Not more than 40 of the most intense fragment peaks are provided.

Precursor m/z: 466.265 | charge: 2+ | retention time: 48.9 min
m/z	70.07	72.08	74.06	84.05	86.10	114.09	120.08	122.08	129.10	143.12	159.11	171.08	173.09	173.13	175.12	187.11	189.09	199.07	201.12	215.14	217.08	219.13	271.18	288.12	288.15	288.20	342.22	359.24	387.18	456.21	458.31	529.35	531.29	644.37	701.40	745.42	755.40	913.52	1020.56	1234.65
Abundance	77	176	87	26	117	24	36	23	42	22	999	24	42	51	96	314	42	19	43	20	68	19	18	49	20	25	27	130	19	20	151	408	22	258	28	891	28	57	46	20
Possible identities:
1. SVTDAVALR 0.99
Mods: none
Chemical formula: C39H70N12O14
Monoisotopic mass: 930.5134 Da
Matched intensity: 88%
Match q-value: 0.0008
From protein: Acidic fibroblast growth factor intracellular-binding protein (FIBP, O43427)
Residues: 28-36
Protein's organism: Homo sapiens
Observed mass: 930.515 Da
Residues the ladder does not order: S1-V2
Peak annotations:
- 72.08: immonium V
- 74.06: immonium T
- 86.10: immonium L/I
- 159.11: a2
- 173.13: internal-VT-CO
- 175.12: y1
- 187.11: b2
- 189.09: internal-TD-CO
- 199.07: internal-TD-H2O
- 201.12: internal-VT
- 217.08: internal-TD
- 271.18: y2-NH3
- 288.12: internal-TDA
- 288.15: b3
- 288.20: y2
- 342.22: y3-NH3
- 359.24: y3
- 387.18: internal-VTDA
- 456.21: b5-H2O
- 458.31: y4
- 529.35: y5
- 644.37: y6
- 745.42: y7

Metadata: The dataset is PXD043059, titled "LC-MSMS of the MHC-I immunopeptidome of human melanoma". organism=Homo sapiens. Sample conditions: extract: MHC class I immunoprecipitated peptides. Enzyme: none (no digestion step). Note that the instrument was orbitrap.